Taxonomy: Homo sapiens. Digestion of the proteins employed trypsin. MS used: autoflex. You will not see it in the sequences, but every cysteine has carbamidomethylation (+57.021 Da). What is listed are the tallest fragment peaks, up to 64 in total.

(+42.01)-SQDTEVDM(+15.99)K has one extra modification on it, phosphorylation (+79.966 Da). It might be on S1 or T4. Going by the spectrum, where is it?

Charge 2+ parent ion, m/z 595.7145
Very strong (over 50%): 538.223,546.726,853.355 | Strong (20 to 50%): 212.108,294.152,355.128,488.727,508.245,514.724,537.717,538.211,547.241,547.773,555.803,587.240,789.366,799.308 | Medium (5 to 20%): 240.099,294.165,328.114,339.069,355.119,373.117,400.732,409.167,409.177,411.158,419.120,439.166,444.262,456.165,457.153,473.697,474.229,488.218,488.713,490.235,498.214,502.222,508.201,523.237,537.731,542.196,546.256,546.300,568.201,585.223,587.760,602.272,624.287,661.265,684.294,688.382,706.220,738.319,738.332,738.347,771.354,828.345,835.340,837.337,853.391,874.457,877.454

Judged by y6 at 738.332 and y7 at 853.355, the fit is to S1 and not to T4. The peptide is (+42.01)-S(+79.97)QDTEVDM(+15.99)K, with the modification on S1.

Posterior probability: 99%
Assignments: 294.152 [y2] | 409.177 [y3] | 508.245 [y4] | 738.332 [y6] | 853.355 [y7] | 490.235 [y4-H2O] | 789.366 [y7-CH4SO] | 835.340 [y7-H2O] | 240.099 [b2-H3PO4] | 355.128 [b3-H3PO4] | 456.165 [b4-H3PO4] | 585.223 [b5-H3PO4] | 684.294 [b6-H3PO4] | 799.308 [b7-H3PO4] | 546.726 [parent-H3PO4++]